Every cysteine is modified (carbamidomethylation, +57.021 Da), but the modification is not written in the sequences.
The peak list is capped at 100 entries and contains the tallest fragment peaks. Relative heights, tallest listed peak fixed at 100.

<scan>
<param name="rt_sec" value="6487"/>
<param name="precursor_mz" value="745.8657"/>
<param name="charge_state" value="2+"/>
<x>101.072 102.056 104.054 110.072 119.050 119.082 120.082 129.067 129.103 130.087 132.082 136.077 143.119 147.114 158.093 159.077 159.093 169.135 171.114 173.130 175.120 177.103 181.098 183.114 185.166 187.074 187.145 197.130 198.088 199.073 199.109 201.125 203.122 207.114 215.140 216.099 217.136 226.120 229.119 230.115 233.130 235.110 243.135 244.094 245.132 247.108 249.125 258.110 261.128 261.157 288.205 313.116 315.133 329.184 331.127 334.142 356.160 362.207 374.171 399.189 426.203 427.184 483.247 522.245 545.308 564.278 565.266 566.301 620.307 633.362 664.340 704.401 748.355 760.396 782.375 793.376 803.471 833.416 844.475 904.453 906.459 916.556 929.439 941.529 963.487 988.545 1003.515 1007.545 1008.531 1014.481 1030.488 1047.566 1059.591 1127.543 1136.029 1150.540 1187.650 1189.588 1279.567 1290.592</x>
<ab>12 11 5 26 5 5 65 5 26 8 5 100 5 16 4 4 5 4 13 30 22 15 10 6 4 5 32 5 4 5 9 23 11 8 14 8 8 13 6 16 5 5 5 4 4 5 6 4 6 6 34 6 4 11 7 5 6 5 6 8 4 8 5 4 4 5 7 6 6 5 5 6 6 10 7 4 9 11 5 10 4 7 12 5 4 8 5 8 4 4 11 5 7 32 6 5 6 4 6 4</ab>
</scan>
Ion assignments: {"175.120": "y1 +R", "288.205": "y2 +I", "566.301": "y4 +YD", "782.375": "y6 +TD", "929.439": "y7 +F", "1030.488": "y8 +T", "1127.543": "y9 +P", "564.278": "y9++", "1290.592": "y10 +Y", "201.125": "b2 +SL", "158.093": "y1-NH3", "183.114": "b2-H2O", "173.130": "a2", "120.082": "F immonium", "136.077": "Y immonium"}
Candidate peptides: {"SLYPTFTDYDIR": "very high, 99%"}
Chemical formula: C69H99N15O22
Matched intensity: 36%
Backbone bonds with an ion: 8 of 11
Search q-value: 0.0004
From protein: Casein kinase II subunit alpha (CKA1, A0A1D8PUA2)
Location: 127-138
Neutral mass: 1489.717 Da
Order taken from the database: S1-L2, T7-D8, Y9-D10

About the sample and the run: Source organism: Candida albicans. Conditions of this sample: material: isolated mitochondria; extract: FASP trypsin digest. Digestion: trypsin. Mass spectrometer LTQ Orbitrap Elite, fragmentation HCD.